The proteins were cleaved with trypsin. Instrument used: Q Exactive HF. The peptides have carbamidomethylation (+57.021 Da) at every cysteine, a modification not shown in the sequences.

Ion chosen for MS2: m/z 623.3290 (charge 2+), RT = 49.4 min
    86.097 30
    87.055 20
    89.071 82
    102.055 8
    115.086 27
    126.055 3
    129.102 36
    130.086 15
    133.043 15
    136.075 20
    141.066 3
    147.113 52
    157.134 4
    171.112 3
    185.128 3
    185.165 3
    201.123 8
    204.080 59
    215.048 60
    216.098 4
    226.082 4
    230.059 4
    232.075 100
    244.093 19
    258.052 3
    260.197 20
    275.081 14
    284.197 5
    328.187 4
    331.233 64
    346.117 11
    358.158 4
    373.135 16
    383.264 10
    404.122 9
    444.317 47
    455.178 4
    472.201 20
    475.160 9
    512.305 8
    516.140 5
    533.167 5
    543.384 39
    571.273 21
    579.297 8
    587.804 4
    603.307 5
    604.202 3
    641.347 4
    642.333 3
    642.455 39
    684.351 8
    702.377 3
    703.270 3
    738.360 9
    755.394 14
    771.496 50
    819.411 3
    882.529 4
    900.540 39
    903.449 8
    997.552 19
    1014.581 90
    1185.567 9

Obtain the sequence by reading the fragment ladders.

A precursor at m/z 623.3290 with charge 2+ means a neutral mass of 1244.643 Da.

The y ladder begins at 19.018 (water plus a proton) and is read from the C-terminus:
y1 147.113: +128.095 = K
y2 260.197: +113.084 = L/I
y3 331.233: +71.036 = A
y4 444.317: +113.084 = L/I
y5 543.384: +99.067 = V
y6 642.455: +99.071 = V
y7 771.496: +129.041 = E
y8 900.540: +129.044 = E
y9 1014.581: +114.041 = N
From the end of the y ladder to the whole peptide (MH+): 231.07 = possibly A + C(+57.02) (order not shown)

b ladder (N-terminus first), start = proton (1.007):
b2 232.075: +231.068 = possibly A + C(+57.02) (order not shown)
b3 346.117: +114.042 = N
b4 475.160: +129.043 = E
b5 604.202: +129.042 = E
b6 703.270: +99.068 = V

Sequence with mass gaps: <231.068>NEEVVLALK. L is written for L/I.

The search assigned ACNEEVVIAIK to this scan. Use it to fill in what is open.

231.068 = AC[+57.0215] (calculated 231.068)
The whole peptide comes to 1244.643 Da, against 1244.643 measured.

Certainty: very high, 99%
Peak assignments: L/I immonium 86.097, N immonium 87.055, E immonium 102.055, y1-H2O 129.102, y1-NH3 130.086, C(cam) immonium 133.043, y1 147.113, internal-IA-CO 157.134, internal-IA 185.128, a2 204.080, internal-NE-CO 216.098, internal-NE-H2O 226.082, b2 232.075, internal-NE 244.093, y2 260.197, internal-CN 275.081, internal-VIA 284.197, internal-EVV 328.187, y3 331.233, b3 346.117, internal-EEV 358.158, internal-NEE 373.135, internal-VVIA 383.264, internal-CNE 404.122, y4 444.317, internal-NEEV 472.201, b4 475.160, internal-CNEE 533.167, y5 543.384, y10-NH3^2 579.297, y10^2 587.804, b5 604.202, y6 642.455, b6 703.270, y7 771.496, y8-H2O 882.529, y8 900.540, y9-NH3 997.552, y9 1014.581